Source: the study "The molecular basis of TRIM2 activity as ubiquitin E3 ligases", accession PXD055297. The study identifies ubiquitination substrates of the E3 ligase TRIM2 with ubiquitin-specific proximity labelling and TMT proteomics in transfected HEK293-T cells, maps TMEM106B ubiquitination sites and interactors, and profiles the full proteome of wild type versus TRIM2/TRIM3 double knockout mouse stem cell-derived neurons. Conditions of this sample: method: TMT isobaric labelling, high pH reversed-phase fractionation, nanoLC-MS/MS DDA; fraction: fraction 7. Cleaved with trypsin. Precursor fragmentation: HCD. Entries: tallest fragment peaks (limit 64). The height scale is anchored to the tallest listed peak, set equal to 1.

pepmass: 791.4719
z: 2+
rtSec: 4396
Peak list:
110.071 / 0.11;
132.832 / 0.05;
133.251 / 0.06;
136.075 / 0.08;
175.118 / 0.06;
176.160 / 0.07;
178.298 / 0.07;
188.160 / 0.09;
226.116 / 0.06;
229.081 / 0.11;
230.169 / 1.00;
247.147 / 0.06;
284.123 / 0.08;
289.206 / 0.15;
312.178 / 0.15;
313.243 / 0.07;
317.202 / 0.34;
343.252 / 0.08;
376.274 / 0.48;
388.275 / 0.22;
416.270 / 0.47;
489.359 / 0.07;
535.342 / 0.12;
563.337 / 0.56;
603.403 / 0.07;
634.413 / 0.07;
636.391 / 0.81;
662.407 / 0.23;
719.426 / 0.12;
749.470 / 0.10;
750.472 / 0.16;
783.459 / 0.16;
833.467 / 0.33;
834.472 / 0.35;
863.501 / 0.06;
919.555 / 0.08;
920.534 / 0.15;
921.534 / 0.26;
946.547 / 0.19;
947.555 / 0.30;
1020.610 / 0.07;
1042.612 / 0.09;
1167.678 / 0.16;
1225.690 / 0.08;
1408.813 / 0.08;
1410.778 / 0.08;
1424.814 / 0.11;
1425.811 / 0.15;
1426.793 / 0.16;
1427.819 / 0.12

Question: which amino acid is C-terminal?
Lysine, i.e. K.

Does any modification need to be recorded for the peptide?
Yes, namely a TMT 6/10/11-plex tag on the N-terminus and a TMT 6/10/11-plex tag on K10.

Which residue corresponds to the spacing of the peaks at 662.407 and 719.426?
They sit 57.019 apart, and that matches glycine (G) (residue mass 57.021).

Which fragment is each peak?
136.075,immonium Y
230.169,whole tag
289.206,a1
317.202,b1
376.274,y1
388.275,a2
416.270,b2
535.342,a3
563.337,b3
634.413,a4
636.391,y3
662.407,b4
719.426,b5
749.470,y4
833.467,b6
834.472,b6 iso1
920.534,y6
946.547,b7

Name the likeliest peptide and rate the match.
[TMT6plex]-SVFVGNLPYK[TMT6plex]
Match probability: 99%